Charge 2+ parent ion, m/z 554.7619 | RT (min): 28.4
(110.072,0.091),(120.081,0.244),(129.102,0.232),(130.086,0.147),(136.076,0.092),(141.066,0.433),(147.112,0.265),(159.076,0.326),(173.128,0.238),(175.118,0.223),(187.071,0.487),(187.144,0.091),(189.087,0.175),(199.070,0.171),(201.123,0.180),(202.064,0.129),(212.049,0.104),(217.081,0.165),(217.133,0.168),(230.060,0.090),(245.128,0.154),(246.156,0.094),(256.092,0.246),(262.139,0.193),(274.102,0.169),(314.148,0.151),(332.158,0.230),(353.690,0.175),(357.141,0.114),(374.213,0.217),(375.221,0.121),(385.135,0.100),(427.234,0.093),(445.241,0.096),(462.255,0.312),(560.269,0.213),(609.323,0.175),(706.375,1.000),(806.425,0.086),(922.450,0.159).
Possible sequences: {"ADSEPFSIDK": "confident"}
Molecular formula: C48H73N11O19 | Share of listed intensity explained: 77% | Backbone bonds with an ion: 8 of 9 | Order taken from the database: A1-D2
Peak annotations: {"y1": 147.112, "y2": 262.139, "y3": 375.221, "y4": 462.255, "y5": 609.323, "y6": 706.375, "y6++": 353.690, "y8": 922.450, "b2": 187.071, "b3": 274.102, "y1-H2O": 129.102, "y1-NH3": 130.086, "b3-H2O": 256.092, "b4-H2O": 385.135, "a2": 159.076, "internal SI-CO": 173.128, "internal SE-CO": 189.087, "internal SE-H2O": 199.070, "internal SI": 201.123, "internal SE": 217.081, "internal PF-CO": 217.133, "internal PF": 245.128, "internal PFS-H2O": 314.148, "internal PFS": 332.158, "internal PFSI": 445.241, "internal PFSID": 560.269, "immonium F": 120.081}

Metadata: Protease used: trypsin. The instrument in this experiment was Q Exactive; ions were fragmented by HCD.